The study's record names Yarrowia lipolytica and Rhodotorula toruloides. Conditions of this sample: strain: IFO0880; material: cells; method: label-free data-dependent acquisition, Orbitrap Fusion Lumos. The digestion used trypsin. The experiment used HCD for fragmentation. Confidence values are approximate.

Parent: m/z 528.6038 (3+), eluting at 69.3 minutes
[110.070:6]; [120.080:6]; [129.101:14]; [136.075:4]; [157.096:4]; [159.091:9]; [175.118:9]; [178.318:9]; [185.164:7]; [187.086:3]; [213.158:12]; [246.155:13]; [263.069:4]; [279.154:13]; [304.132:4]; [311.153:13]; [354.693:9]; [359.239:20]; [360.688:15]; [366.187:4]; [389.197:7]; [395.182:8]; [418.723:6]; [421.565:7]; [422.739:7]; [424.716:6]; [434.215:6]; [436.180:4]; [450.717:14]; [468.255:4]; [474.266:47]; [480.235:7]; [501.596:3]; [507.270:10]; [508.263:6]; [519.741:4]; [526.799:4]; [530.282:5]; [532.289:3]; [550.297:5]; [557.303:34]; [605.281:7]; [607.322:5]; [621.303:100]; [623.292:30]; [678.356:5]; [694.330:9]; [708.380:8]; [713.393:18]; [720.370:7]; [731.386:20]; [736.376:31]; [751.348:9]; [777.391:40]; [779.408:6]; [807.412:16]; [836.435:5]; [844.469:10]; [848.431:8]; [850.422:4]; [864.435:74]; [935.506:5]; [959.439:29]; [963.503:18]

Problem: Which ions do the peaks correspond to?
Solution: 175.118 y1; 246.155 y2; 359.239 y3; 474.266 y4; 621.303 y5; 311.153 y5(2+); 720.370 y6; 360.688 y6(2+); 777.391 y7; 389.197 y7(2+); 848.431 y8; 424.716 y8(2+); 395.182 b3; 508.263 b4; 623.292 b5; 736.376 b6; 807.412 b7; 864.435 b8; 963.503 b9; 557.303 y5-64; 279.154 y5-64(2+); 713.393 y7-64; 605.281 b5-18; 708.380 a6; 836.435 a8; 935.506 a9; 507.270 parent-64(3+); 129.101 internal-GV-28; 157.096 internal-GV; 263.069 internal-M[+15.9949]D; 304.132 internal-GVM[+15.9949]; 110.070 imm H; 159.091 imm W

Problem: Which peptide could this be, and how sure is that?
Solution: WAHLDIAGVM[+15.9949]DLAR, probability 0.99

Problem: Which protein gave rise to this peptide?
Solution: Cytosol aminopeptidase family, catalytic domain-domain containing protein (AAT19DRAFT_12096, A0A2T0AFA6, Rhodotorula toruloides), residues 485 to 498; number of other genes with the same peptide: 3.

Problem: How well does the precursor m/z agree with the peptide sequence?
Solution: Calculated m/z: 528.6048; error: -1.9 ppm.

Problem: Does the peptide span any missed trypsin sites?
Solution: Count: 0.